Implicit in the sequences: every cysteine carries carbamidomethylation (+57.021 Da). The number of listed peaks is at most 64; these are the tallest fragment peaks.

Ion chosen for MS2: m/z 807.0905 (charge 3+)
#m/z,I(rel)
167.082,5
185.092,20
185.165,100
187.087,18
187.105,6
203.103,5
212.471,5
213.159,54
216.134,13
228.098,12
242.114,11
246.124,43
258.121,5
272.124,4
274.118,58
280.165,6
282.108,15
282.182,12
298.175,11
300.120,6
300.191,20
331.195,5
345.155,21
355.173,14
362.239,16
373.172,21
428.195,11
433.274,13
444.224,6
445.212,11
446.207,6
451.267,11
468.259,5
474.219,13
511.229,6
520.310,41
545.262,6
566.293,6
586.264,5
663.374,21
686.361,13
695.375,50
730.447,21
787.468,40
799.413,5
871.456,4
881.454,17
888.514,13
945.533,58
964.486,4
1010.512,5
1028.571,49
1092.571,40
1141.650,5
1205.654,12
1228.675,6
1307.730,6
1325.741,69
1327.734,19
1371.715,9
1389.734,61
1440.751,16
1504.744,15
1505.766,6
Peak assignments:
362.239 → y3
433.274 → y4
520.310 → y5
730.447 → y7
787.468 → y8
888.514 → y9
945.533 → y10
1092.571 → y11
1205.654 → y12
1389.734 → y14
695.375 → y14^2+
881.454 → y18^2+
213.159 → b2
300.191 → b3
1028.571 → y11-CH4SO
1141.650 → y12-CH4SO
1325.741 → y14-CH4SO
1371.715 → y14-H2O
663.374 → y14-CH4SO^2+
686.361 → y14-H2O^2+
282.182 → b3-H2O
468.259 → b4-H2O
185.165 → a2
167.082 → int PS-H2O
185.092 → int PS
187.105 → int VS
203.103 → int TT
216.134 → int SK
246.124 → int SW-CO
258.121 → int WA
272.124 → int GVD
274.118 → int SW
280.165 → int PSI-H2O
282.108 → int DPS-H2O
298.175 → int PSI
300.120 → int DPS
345.155 → int SWA
373.172 → int TGVD
444.224 → int VSWA
445.212 → int PSIM(+15.99)
Proposed sequence: IVSWATTGVDPSIM(+15.99)GTGPISASKK
Probability correct: 0.99
PTMs: oxidation on M14; Molecular formula: C106H175N27O35S; Calculated mass: 2418.2465 Da; Precursor mass error: +1.3 ppm; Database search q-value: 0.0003; Measured neutral mass: 2418.250 Da

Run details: The sample originates from Hyphomicrobium sp. MC8b. Differential label-free shotgun proteomics of the unsequenced dichloromethane-degrading bacterium Hyphomicrobium sp. MC8b grown with dichloromethane or methanol as sole carbon source (five biological replicates each in the study), searched against a pan-proteome database of 13 Hyphomicrobium genomes. The aim was to identify proteins needed for dichloromethane degradation, notably the DcmA dehalogenase. Sample conditions: strain: MC8b; material: cells; medium: mineral minimal medium; time: exponential phase; genome: PRJEB40967. Proteins were subjected to digestion with trypsin. The measurements were made on Q Exactive HF.